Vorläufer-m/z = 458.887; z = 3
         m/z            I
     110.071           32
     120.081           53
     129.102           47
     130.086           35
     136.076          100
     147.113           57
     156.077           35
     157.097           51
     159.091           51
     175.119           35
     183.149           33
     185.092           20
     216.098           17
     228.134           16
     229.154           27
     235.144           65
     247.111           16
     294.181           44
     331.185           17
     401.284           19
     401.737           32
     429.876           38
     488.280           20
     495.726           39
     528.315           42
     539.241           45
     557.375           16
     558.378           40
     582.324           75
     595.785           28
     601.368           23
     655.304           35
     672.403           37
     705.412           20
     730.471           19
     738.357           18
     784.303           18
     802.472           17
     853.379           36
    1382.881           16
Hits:
#1 SPISHDNC[Carbamidomethyl]GIFK, very strong
Modifications: carbamidomethylation on C8; Molecular formula: C59H91N17O19S; Calculated mass: 1373.6398 Da; Cleavage: one end was not made by the enzyme; Order not shown by the fragments: N7-I10
Identified fragments: 110.071 is immonium H; 120.081 is immonium F; 129.102 is y1-H2O+; 130.086 is y1-NH3+; 147.113 is y1+; 157.097 is a2+; 185.092 is b2+; 294.181 is y2+; 429.876 is y11+++; 495.726 is y8++; 539.241 is y9++; 595.785 is y10++; 738.357 is y6+; 853.379 is y7+

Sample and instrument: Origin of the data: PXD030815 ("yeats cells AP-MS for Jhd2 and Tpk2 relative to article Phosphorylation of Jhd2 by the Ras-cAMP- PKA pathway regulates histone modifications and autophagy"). Source species: Saccharomyces cerevisiae. Experimental condition: material: affinity-purified protein complexes from cell lysate; medium: YPD rich medium; time: grown to OD600 1.0; extract: anti-FLAG or IgG bead affinity purification, on-bead trypsin digest. Proteolysis: trypsin. MS/MS on Q Exactive HF, fragmentation by HCD.